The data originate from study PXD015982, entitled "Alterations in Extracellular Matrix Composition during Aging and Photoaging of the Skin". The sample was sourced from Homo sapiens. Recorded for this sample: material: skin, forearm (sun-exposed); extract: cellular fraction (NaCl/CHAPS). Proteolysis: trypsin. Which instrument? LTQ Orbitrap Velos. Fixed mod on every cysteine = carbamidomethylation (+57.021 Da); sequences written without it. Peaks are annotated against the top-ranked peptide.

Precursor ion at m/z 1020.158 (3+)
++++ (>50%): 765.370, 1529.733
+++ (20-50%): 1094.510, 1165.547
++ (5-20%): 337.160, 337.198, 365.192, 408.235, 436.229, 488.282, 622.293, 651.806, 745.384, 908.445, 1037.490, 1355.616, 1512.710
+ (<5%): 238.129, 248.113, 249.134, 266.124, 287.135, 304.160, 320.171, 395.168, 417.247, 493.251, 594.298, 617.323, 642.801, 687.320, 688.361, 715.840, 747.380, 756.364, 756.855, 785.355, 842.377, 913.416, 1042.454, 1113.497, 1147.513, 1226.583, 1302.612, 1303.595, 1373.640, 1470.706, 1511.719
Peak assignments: none made
Assignment: none found
Observed mass: 3057.452 Da